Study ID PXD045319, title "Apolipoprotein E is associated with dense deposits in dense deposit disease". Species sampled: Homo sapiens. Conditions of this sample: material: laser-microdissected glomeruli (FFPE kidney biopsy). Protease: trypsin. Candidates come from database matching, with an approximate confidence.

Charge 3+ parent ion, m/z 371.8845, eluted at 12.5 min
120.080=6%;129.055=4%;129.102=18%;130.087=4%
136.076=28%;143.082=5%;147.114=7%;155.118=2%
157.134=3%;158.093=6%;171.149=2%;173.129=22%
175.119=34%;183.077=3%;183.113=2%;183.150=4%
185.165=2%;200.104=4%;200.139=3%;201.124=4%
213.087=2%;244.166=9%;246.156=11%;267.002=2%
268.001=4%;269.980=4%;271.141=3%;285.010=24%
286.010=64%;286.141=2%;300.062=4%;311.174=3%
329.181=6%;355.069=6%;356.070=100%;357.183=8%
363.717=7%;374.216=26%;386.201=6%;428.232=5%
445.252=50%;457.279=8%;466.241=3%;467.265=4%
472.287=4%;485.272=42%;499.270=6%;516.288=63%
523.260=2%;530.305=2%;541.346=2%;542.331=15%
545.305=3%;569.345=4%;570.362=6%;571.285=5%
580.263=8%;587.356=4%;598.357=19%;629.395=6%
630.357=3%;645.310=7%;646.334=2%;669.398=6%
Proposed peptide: KAQ[Deamidated]GVLAAQAR, firm
Intensity explained: 43%
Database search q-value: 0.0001
Species: Homo sapiens
Observed mass: 1112.632 Da
Stretches of unproven order: K1-A2
Matched peaks:
120.080=6% "unassigned";129.055=4% "unassigned";129.102=18% "unassigned";130.087=4% "unassigned"
136.076=28% "unassigned";143.082=5% "internal-AA";147.114=7% "unassigned";155.118=2% "unassigned"
157.134=3% "unassigned";158.093=6% "y1-NH3";171.149=2% "unassigned";173.129=22% "unassigned"
175.119=34% "y1";183.077=3% "unassigned";183.113=2% "b2-NH3";183.150=4% "unassigned"
185.165=2% "unassigned";200.104=4% "internal-AQ";200.139=3% "b2";201.124=4% "unassigned"
213.087=2% "unassigned";244.166=9% "unassigned";246.156=11% "y2";267.002=2% "unassigned"
268.001=4% "unassigned";269.980=4% "unassigned";271.141=3% "internal-AAQ";285.010=24% "unassigned"
286.010=64% "unassigned";286.141=2% "internal-Q[Deamidated]GV";300.062=4% "unassigned";311.174=3% "b3-H2O"
329.181=6% "b3";355.069=6% "unassigned";356.070=100% "unassigned";357.183=8% "y3-NH3"
363.717=7% "unassigned";374.216=26% "y3";386.201=6% "b4";428.232=5% "unassigned"
445.252=50% "y4";457.279=8% "a5";466.241=3% "unassigned";467.265=4% "b5-H2O"
472.287=4% "unassigned";485.272=42% "b5";499.270=6% "unassigned";516.288=63% "y5"
523.260=2% "unassigned";530.305=2% "unassigned";541.346=2% "unassigned";542.331=15% "unassigned"
545.305=3% "unassigned";569.345=4% "unassigned";570.362=6% "a6";571.285=5% "unassigned"
580.263=8% "unassigned";587.356=4% "unassigned";598.357=19% "b6";629.395=6% "unassigned"
630.357=3% "unassigned";645.310=7% "unassigned";646.334=2% "unassigned";669.398=6% "b7"